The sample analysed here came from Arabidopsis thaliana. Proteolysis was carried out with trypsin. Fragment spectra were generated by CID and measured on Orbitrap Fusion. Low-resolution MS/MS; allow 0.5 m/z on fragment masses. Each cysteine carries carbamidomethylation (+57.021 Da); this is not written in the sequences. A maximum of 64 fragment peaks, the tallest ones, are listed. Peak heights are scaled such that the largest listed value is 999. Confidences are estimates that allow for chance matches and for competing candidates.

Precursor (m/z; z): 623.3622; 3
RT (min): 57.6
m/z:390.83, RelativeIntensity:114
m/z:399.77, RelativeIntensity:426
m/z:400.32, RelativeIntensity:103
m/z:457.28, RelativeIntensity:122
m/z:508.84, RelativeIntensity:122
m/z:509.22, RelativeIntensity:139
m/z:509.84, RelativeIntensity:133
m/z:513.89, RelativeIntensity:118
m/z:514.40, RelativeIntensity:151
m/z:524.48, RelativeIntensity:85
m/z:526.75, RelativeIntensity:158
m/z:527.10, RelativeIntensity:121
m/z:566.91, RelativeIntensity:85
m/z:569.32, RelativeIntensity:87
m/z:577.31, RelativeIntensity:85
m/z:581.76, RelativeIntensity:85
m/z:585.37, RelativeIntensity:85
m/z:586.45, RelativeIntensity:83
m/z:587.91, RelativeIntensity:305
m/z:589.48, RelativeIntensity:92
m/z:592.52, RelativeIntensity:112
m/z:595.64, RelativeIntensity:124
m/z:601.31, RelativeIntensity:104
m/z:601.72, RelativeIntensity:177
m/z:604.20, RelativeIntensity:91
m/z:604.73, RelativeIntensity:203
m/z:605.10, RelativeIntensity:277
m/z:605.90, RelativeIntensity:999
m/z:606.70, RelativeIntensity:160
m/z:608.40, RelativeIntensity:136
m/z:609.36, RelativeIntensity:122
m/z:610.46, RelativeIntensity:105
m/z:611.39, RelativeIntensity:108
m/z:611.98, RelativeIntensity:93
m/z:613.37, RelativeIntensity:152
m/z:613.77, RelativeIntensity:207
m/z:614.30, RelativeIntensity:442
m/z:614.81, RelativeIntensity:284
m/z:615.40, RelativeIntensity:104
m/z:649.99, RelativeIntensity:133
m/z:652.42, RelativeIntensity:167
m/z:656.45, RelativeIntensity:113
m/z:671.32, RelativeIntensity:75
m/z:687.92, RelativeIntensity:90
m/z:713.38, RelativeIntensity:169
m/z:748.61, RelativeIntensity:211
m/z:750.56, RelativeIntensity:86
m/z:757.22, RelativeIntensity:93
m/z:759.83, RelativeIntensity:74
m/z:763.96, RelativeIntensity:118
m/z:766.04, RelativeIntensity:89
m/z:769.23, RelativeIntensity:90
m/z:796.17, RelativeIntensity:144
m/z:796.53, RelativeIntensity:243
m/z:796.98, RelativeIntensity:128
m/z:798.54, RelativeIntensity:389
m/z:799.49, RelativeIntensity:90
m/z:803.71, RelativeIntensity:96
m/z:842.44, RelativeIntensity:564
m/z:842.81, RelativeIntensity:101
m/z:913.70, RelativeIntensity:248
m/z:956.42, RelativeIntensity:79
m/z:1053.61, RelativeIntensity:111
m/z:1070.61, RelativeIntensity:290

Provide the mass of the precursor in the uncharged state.
Applying (m/z − 1.00728) × 3 yields 1867.065 Da.

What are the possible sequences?
QRLEWEIDPSKLIIK [99%]

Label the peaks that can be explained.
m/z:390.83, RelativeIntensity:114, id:unknown
m/z:399.77, RelativeIntensity:426, id:y7++
m/z:400.32, RelativeIntensity:103, id:unknown
m/z:457.28, RelativeIntensity:122, id:y8++
m/z:508.84, RelativeIntensity:122, id:unknown
m/z:509.22, RelativeIntensity:139, id:unknown
m/z:509.84, RelativeIntensity:133, id:unknown
m/z:513.89, RelativeIntensity:118, id:y9++
m/z:514.40, RelativeIntensity:151, id:unknown
m/z:524.48, RelativeIntensity:85, id:unknown
m/z:526.75, RelativeIntensity:158, id:unknown
m/z:527.10, RelativeIntensity:121, id:unknown
m/z:566.91, RelativeIntensity:85, id:unknown
m/z:569.32, RelativeIntensity:87, id:unknown
m/z:577.31, RelativeIntensity:85, id:unknown
m/z:581.76, RelativeIntensity:85, id:unknown
m/z:585.37, RelativeIntensity:85, id:unknown
m/z:586.45, RelativeIntensity:83, id:unknown
m/z:587.91, RelativeIntensity:305, id:unknown
m/z:589.48, RelativeIntensity:92, id:unknown
m/z:592.52, RelativeIntensity:112, id:unknown
m/z:595.64, RelativeIntensity:124, id:unknown
m/z:601.31, RelativeIntensity:104, id:unknown
m/z:601.72, RelativeIntensity:177, id:unknown
m/z:604.20, RelativeIntensity:91, id:unknown
m/z:604.73, RelativeIntensity:203, id:unknown
m/z:605.10, RelativeIntensity:277, id:unknown
m/z:605.90, RelativeIntensity:999, id:unknown
m/z:606.70, RelativeIntensity:160, id:unknown
m/z:608.40, RelativeIntensity:136, id:unknown
m/z:609.36, RelativeIntensity:122, id:unknown
m/z:610.46, RelativeIntensity:105, id:unknown
m/z:611.39, RelativeIntensity:108, id:unknown
m/z:611.98, RelativeIntensity:93, id:unknown
m/z:613.37, RelativeIntensity:152, id:unknown
m/z:613.77, RelativeIntensity:207, id:unknown
m/z:614.30, RelativeIntensity:442, id:y5
m/z:614.81, RelativeIntensity:284, id:unknown
m/z:615.40, RelativeIntensity:104, id:unknown
m/z:649.99, RelativeIntensity:133, id:unknown
m/z:652.42, RelativeIntensity:167, id:unknown
m/z:656.45, RelativeIntensity:113, id:unknown
m/z:671.32, RelativeIntensity:75, id:y11++
m/z:687.92, RelativeIntensity:90, id:unknown
m/z:713.38, RelativeIntensity:169, id:b5
m/z:748.61, RelativeIntensity:211, id:b12++
m/z:750.56, RelativeIntensity:86, id:unknown
m/z:757.22, RelativeIntensity:93, id:unknown
m/z:759.83, RelativeIntensity:74, id:unknown
m/z:763.96, RelativeIntensity:118, id:unknown
m/z:766.04, RelativeIntensity:89, id:unknown
m/z:769.23, RelativeIntensity:90, id:unknown
m/z:796.17, RelativeIntensity:144, id:unknown
m/z:796.53, RelativeIntensity:243, id:unknown
m/z:796.98, RelativeIntensity:128, id:unknown
m/z:798.54, RelativeIntensity:389, id:y7
m/z:799.49, RelativeIntensity:90, id:y7 isotope
m/z:803.71, RelativeIntensity:96, id:unknown
m/z:842.44, RelativeIntensity:564, id:b6
m/z:842.81, RelativeIntensity:101, id:unknown
m/z:913.70, RelativeIntensity:248, id:y8
m/z:956.42, RelativeIntensity:79, id:unknown
m/z:1053.61, RelativeIntensity:111, id:unknown
m/z:1070.61, RelativeIntensity:290, id:b8

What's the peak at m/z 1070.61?
The ion at m/z 1070.61 is b8, corresponding to the first 8 residues (QRLEWEID), charge 1+.

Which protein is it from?
Serine/threonine-protein kinase 52 (CBC2, Q9FGB1), residues 71 to 85.